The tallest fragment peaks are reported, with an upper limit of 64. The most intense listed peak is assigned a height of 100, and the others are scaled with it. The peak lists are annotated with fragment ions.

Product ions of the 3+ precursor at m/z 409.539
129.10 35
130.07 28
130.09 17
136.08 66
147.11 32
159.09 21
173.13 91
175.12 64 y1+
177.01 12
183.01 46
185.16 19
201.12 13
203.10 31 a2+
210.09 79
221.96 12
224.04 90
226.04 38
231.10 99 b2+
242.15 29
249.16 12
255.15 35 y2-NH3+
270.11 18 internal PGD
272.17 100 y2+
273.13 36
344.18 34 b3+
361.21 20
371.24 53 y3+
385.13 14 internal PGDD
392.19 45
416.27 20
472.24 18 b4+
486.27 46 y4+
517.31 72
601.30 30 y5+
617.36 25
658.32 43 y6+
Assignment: TEIQPGDDVPR - secure
Modifications: none
Share of listed intensity explained: 41%
Backbone bonds with an ion: 9 of 10
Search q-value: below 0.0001
Taxon: Bacillus subtilis
Neutral mass: 1225.595 Da

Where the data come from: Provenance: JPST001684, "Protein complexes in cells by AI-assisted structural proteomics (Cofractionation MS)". Sampled organism(s): Bacillus subtilis subsp. subtilis str. 168. The sample: strain: 168. Proteolytic enzyme: trypsin. Analysis was carried out on Q Exactive.